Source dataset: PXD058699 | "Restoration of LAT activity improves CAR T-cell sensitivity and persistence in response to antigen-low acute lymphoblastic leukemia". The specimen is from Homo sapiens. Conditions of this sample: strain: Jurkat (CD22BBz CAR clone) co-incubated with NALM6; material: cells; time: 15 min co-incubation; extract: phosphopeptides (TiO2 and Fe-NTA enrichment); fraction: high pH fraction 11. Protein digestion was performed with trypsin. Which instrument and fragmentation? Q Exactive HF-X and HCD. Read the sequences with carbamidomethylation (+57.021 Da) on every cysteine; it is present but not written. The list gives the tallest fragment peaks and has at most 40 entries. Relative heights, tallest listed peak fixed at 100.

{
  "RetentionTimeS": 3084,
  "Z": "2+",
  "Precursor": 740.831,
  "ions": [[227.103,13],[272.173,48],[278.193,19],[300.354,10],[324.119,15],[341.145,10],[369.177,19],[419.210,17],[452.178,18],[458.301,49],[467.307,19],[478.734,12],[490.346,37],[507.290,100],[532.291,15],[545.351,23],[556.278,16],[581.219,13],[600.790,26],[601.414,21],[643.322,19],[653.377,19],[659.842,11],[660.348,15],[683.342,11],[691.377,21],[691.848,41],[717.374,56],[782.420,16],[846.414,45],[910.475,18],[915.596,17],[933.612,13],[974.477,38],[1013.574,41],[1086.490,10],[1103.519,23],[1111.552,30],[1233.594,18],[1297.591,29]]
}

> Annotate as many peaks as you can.
272.17 = y2, 419.21 = y3, 532.29 = y4, 660.35 = y5, 717.37 = y6, 846.41 = y7, 974.48 = y8, 1103.52 = y9, 600.79 = y10++, 643.32 = y5-NH3, 653.38 = y6-CH4SO, 782.42 = y7-CH4SO, 910.48 = y8-CH4SO, 478.73 = y8-H2O++, 1086.49 = y9-NH3, 691.85 = prec-H3PO4++

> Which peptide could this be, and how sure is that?
1. LS[Phospho]PEQEGQLM[Oxidation]PR [99%]

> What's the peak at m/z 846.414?
At m/z 846.414: y7, corresponding to the last 7 residues (EGQLMPR), charge 1+.

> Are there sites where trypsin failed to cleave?
None present.

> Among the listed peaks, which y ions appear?
y2, y3, y4, y5, y6, y7, y8, y9 and y10.

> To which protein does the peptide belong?
Integrator complex subunit 1 (INTS1, Q8N201), residues 306 to 317.